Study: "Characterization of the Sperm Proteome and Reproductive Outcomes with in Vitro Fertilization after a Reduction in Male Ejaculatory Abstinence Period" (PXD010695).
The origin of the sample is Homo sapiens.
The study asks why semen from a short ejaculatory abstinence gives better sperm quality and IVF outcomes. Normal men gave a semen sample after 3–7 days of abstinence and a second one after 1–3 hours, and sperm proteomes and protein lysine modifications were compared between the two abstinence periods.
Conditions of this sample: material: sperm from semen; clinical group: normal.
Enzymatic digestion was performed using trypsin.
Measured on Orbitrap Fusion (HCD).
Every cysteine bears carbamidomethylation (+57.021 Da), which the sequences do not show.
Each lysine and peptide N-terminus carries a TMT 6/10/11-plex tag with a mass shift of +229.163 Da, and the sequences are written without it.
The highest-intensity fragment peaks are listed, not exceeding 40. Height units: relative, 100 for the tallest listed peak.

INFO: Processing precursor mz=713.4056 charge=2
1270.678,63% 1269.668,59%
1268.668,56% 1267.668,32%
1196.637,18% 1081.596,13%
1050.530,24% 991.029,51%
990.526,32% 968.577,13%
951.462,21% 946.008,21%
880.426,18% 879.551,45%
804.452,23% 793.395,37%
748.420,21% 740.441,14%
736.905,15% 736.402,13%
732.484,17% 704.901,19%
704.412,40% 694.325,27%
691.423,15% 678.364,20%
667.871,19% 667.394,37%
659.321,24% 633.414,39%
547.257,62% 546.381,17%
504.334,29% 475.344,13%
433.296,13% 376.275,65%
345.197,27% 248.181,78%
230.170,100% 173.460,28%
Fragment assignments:
| m/z | ion |
|---|---|
| 230.17 | cleaved tag |
| 376.28 | y1 |
| 547.26 | b3 |
| 879.55 | y6 |
| 633.41 | y4 |
| 793.40 | b5 |
| 694.33 | b4 |
| 345.20 | b1 |
| 1050.53 | b8 |
| 951.46 | b7 |
| 880.43 | b6 |
| 732.48 | y5 |
| 546.38 | y3 |
| 475.34 | y2 |
Proposed sequence: DSDFVSAVK
Chance of being right: 99%
Chemical formula: C58[13C]8H106N12[15N]2O20 | Precursor error: +3.5 ppm | Share of listed intensity explained: 40% | Backbone bonds with an ion: 7 of 8 | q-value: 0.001 | From protein: A-kinase anchor protein 4 (AKAP4, Q5JQC9) | Location: 400-408 | Taxon: Homo sapiens | Neutral mass: 1424.797 Da | Specificity: one end was not made by the enzyme | Order not fixed by the main ion series: S2-D3